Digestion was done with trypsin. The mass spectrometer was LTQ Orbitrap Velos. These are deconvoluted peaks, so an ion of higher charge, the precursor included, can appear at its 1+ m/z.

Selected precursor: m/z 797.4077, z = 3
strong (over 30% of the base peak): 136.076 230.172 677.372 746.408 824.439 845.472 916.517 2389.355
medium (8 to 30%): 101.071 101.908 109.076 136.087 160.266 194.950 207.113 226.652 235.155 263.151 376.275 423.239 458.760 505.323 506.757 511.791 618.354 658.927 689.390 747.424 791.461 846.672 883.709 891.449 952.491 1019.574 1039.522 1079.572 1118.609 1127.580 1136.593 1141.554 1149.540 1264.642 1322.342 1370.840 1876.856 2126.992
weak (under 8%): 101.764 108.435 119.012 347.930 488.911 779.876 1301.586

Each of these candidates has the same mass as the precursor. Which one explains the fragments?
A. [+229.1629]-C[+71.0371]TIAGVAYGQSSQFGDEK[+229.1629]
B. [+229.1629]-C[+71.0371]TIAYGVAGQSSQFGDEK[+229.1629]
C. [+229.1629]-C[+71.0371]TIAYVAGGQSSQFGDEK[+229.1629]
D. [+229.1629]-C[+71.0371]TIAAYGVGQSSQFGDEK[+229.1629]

A: [+229.1629]-C[+71.0371]TIAGVAYGQSSQFGDEK[+229.1629].

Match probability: 99%
Labelled peaks: 101.07 Imm-Q | 136.08 Imm-Y | 230.17 intact tag | 376.28 y1+ | 505.32 y2+ | 618.35 b3+ | 677.37 y4+ | 689.39 b4+ | 746.41 b5+ | 824.44 y5+ | 845.47 b6+ | 916.52 b7+ | 952.49 y6+ | 1039.52 y7+ | 1079.57 b8+ | 1136.59 b9+ | 1264.64 b10+